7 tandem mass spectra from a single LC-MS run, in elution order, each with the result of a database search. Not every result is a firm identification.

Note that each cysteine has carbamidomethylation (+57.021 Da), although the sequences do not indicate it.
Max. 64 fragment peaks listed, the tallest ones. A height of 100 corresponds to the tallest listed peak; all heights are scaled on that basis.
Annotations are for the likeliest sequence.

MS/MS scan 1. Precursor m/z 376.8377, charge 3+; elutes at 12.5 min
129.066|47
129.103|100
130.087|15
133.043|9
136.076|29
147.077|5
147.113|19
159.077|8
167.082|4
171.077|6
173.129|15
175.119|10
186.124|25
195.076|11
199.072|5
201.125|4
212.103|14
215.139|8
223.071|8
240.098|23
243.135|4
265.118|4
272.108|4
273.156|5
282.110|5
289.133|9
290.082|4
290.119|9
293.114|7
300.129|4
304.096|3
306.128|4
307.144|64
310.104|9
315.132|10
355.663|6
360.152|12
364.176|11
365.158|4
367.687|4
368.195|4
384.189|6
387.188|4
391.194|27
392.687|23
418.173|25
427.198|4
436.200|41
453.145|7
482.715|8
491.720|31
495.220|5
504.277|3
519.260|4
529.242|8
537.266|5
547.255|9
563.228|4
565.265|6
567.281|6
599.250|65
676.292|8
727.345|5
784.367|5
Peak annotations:
m/z 147.113: y1 +K
m/z 307.144: y2 +C
m/z 599.250: y4 +YE
m/z 300.129: y4(2+)
m/z 727.345: y5 +K
m/z 364.176: y5(2+)
m/z 784.367: y6 +G
m/z 392.687: y6(2+)
m/z 436.200: y7(2+) +S
m/z 129.103: y1-H2O
m/z 130.087: y1-NH3
m/z 289.133: y2-H2O
m/z 290.119: y2-NH3
m/z 418.173: y3-H2O
m/z 355.663: y5-NH3(2+)
m/z 427.198: y7-H2O(2+)
m/z 491.720: y8-NH3(2+)
m/z 240.098: b2-H2O
m/z 676.292: b6-NH3
m/z 186.124: GK internal
m/z 265.118: YE-CO internal
m/z 273.156: SGK internal
m/z 290.082: EC internal
m/z 293.114: YE internal
m/z 453.145: YEC internal
m/z 133.043: Imm-C(cam)
m/z 136.076: Imm-Y
Suggested sequence: EQSGKYECK - confident, 99%
Precursor error: -0.4 ppm
Explained intensity: 65%
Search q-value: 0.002
Organism: Homo sapiens

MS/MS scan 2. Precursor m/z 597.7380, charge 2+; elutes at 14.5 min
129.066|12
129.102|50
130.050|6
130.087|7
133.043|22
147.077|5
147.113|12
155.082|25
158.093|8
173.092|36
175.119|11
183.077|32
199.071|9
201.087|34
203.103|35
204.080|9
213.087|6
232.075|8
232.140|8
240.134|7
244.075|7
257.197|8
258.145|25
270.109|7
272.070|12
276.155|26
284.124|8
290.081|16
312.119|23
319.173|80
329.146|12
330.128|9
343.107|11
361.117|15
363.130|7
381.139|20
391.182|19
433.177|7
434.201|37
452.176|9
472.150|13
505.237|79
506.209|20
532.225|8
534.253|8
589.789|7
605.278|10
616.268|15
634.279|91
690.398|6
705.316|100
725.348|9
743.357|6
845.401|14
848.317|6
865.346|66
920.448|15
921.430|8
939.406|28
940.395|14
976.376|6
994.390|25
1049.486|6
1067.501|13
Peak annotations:
m/z 175.119: y1 +R
m/z 232.140: y2 +G
m/z 319.173: y3 +S
m/z 434.201: y4 +D
m/z 505.237: y5 +A
m/z 634.279: y6 +E
m/z 705.316: y7 +A
m/z 865.346: y8 +C
m/z 433.177: y8(2+)
m/z 994.390: y9 +E
m/z 201.087: b2 +EA
m/z 330.128: b3 +E
m/z 158.093: y1-NH3
m/z 616.268: y6-H2O
m/z 848.317: y8-NH3
m/z 976.376: y9-H2O
m/z 183.077: b2-H2O
m/z 312.119: b3-H2O
m/z 472.150: b4-H2O
m/z 173.092: a2
m/z 204.080: CA-CO internal
m/z 232.075: CA internal
m/z 272.070: EC-H2O internal
m/z 290.081: EC internal
m/z 343.107: AEC-H2O internal
m/z 361.117: AEC internal
m/z 133.043: Imm-C(cam)
Suggested sequence: EAECAEADSGR - confident, 99%
Precursor error: -0.4 ppm
Explained intensity: 61%
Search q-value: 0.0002

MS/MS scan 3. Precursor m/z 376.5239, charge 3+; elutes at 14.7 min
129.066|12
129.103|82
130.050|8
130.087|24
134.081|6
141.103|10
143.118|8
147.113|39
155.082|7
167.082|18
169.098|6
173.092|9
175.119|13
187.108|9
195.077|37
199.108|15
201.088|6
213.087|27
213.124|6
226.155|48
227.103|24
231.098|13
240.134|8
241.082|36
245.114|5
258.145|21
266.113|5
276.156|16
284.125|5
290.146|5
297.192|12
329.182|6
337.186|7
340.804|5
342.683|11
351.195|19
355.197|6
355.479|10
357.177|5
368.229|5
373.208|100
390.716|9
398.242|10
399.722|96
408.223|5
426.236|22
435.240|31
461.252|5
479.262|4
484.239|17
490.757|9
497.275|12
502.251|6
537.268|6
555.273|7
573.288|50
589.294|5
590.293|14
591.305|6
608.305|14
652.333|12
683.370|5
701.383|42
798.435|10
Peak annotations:
m/z 147.113: y1 +K
m/z 276.156: y2 +E
m/z 373.208: y3 +P
m/z 187.108: y3(2+)
m/z 502.251: y4 +E
m/z 573.288: y5 +A
m/z 701.383: y6 +K
m/z 351.195: y6(2+)
m/z 798.435: y7 +P
m/z 399.722: y7(2+)
m/z 435.240: y8(2+) +A
m/z 555.273: b5
m/z 129.103: y1-H2O
m/z 130.087: y1-NH3
m/z 258.145: y2-H2O
m/z 355.197: y3-H2O
m/z 484.239: y4-H2O
m/z 683.370: y6-H2O
m/z 342.683: y6-NH3(2+)
m/z 390.716: y7-H2O(2+)
m/z 426.236: y8-H2O(2+)
m/z 490.757: y9-H2O(2+)
m/z 241.082: b2-H2O
m/z 537.268: b5-H2O
m/z 608.305: b6-H2O
m/z 231.098: a2
m/z 141.103: AP-CO internal
m/z 169.098: AP internal
m/z 173.092: EA-CO internal
m/z 199.108: EP-CO internal
m/z 201.088: EA internal
m/z 226.155: PK internal
m/z 227.103: EP internal
m/z 297.192: APK internal
m/z 329.182: KAE internal
m/z 368.229: APKA internal
m/z 652.333: PKAEPE internal
Suggested sequence: EEAPKAEPEK - confident, 99%
Precursor error: -0.7 ppm
Explained intensity: 77%
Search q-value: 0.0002
Organism: Homo sapiens

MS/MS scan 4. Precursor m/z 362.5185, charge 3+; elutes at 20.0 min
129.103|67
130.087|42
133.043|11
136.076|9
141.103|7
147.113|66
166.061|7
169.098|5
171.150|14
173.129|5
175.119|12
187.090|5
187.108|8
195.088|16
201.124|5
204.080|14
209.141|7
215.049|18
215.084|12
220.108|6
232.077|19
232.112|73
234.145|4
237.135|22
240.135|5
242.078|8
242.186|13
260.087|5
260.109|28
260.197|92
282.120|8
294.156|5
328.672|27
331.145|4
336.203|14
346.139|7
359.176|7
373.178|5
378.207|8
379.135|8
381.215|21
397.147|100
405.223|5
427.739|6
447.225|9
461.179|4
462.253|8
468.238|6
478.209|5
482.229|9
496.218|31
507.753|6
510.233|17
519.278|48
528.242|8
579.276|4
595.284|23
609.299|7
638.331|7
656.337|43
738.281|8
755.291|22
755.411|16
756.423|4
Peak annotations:
m/z 147.113: y1 +K
m/z 260.197: y2 +L
m/z 462.253: y4 +SD
m/z 519.278: y5 +G
m/z 656.337: y6 +H
m/z 328.672: y6(2+)
m/z 755.411: y7 +V
m/z 378.207: y7(2+)
m/z 427.739: y8(2+) +V
m/z 507.753: y9(2+) +C
m/z 232.077: b2 +AC
m/z 331.145: b3 +V
m/z 129.103: y1-H2O
m/z 130.087: y1-NH3
m/z 242.186: y2-H2O
m/z 638.331: y6-H2O
m/z 204.080: a2
m/z 242.078: GSD-H2O internal
m/z 260.087: GSD internal
m/z 282.120: HGS internal
m/z 294.156: VHG internal
m/z 336.203: VVH internal
m/z 359.176: CVV internal
m/z 397.147: HGSD internal
m/z 133.043: Imm-C(cam)
Suggested sequence: ACVVHGSDLK - confident, 99%
Precursor error: +0.1 ppm
Explained intensity: 58%
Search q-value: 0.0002

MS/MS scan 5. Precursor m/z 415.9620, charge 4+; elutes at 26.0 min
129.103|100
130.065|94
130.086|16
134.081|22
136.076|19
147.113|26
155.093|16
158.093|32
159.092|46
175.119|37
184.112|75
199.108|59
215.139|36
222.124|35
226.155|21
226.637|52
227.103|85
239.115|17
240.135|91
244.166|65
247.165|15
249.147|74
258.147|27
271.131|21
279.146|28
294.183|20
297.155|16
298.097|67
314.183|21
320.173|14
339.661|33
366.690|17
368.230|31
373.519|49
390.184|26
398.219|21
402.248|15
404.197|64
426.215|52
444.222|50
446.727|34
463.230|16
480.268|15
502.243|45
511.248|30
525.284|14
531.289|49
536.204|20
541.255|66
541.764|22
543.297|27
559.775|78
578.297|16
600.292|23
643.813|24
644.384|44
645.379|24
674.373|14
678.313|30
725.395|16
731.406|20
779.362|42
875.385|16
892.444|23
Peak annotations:
m/z 147.113: y1 +K
m/z 244.166: y2 +P
m/z 404.197: y3 +C
m/z 541.255: y4 +H
m/z 271.131: y4(2+)
m/z 678.313: y5 +H
m/z 339.661: y5(2+)
m/z 779.362: y6 +T
m/z 390.184: y6(2+)
m/z 892.444: y7 +I
m/z 446.727: y7(2+)
m/z 511.248: y8(2+) +E
m/z 559.775: y9(2+) +P
m/z 373.519: y9(3+)
m/z 258.147: b2 +EK
m/z 444.222: b3 +W
m/z 543.297: b4 +V
m/z 129.103: y1-H2O
m/z 130.086: y1-NH3
m/z 226.155: y2-H2O
m/z 502.243: y8-H2O(2+)
m/z 240.135: b2-H2O
m/z 426.215: b3-H2O
m/z 525.284: b4-H2O
m/z 199.108: PE-CO internal
m/z 215.139: IT internal
m/z 227.103: PE internal
m/z 239.115: TH internal
m/z 298.097: HC internal
m/z 536.204: THHC internal
m/z 578.297: PEITH internal
m/z 159.092: Imm-W
Suggested sequence: EKWVPEITHHCPK - confident, 99%
Precursor error: -0.2 ppm
Explained intensity: 60%
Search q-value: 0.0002
Organism: Homo sapiens

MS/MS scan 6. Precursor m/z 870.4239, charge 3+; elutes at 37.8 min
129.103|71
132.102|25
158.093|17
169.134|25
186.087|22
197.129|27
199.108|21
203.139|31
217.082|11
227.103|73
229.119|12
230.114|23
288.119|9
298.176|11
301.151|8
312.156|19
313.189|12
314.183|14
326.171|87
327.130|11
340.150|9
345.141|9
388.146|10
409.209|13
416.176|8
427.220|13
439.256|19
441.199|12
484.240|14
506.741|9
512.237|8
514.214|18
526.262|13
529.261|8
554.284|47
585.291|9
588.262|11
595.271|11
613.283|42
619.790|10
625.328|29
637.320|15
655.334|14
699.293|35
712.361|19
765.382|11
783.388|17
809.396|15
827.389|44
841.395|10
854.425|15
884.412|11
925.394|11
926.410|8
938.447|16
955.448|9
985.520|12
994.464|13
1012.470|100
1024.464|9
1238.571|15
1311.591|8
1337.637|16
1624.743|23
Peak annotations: none made
Suggested sequence: no peptide assigned

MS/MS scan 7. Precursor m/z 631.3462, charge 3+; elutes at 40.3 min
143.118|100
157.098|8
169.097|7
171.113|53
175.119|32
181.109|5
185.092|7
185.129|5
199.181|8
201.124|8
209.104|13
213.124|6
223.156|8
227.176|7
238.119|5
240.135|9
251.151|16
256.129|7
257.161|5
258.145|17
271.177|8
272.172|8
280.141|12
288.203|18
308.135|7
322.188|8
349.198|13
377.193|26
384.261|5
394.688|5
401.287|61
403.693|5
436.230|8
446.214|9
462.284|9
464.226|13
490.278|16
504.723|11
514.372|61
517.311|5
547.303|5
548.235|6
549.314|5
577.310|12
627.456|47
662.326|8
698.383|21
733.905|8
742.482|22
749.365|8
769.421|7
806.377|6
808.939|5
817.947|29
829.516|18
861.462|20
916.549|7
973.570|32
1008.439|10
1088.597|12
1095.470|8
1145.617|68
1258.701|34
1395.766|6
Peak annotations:
m/z 175.119: y1 +R
m/z 288.203: y2 +I
m/z 401.287: y3 +L
m/z 514.372: y4 +I
m/z 627.456: y5 +L
m/z 742.482: y6 +D
m/z 829.516: y7 +S
m/z 916.549: y8 +S
m/z 973.570: y9 +G
m/z 1088.597: y10 +D
m/z 1145.617: y11 +G
m/z 1258.701: y12 +L
m/z 1395.766: y13 +H
m/z 698.383: y13(2+)
m/z 733.905: y14(2+) +A
m/z 769.421: y15(2+) +A
m/z 817.947: y16(2+) +P
m/z 861.462: y17(2+) +S
m/z 171.113: b2 +GL
m/z 258.145: b3 +S
m/z 271.177: y2-NH3
m/z 384.261: y3-NH3
m/z 808.939: y16-H2O(2+)
m/z 240.135: b3-H2O
m/z 143.118: a2
m/z 157.098: SP-CO internal
m/z 169.097: PA internal
m/z 181.109: AH-CO internal
m/z 185.092: SP internal
m/z 199.181: LI-CO internal
m/z 201.124: LS internal
m/z 209.104: AH internal
m/z 223.156: HL-CO internal
m/z 227.176: LI internal
m/z 238.119: SPA-H2O internal
m/z 251.151: HL internal
m/z 256.129: SPA internal
m/z 280.141: AAH internal
m/z 322.188: AHL internal
m/z 377.193: PAAH internal
m/z 490.278: PAAHL internal
m/z 547.303: PAAHLG internal
Suggested sequence: GLSPAAHLGDGSSDLILIR - confident, 99%
Precursor error: +0.2 ppm
Explained intensity: 83%
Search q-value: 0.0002
Organism: Homo sapiens

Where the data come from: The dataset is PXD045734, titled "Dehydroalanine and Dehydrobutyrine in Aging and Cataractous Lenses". Sample: Homo sapiens. The study quantifies dehydroalanine and dehydrobutyrine modifications on human lens proteins as a function of donor age and age-related nuclear cataract. Lenses from donors of different age groups, with or without cataract, were dissected into regions and fractionated by solubility before label-free proteomics. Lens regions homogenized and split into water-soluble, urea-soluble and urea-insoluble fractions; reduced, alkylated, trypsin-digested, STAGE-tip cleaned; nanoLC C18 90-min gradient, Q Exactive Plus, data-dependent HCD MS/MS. The sample: material: lens fiber cells; extract: urea-insoluble fraction. Enzyme used for proteolysis: trypsin. Ion dissociation was performed by HCD.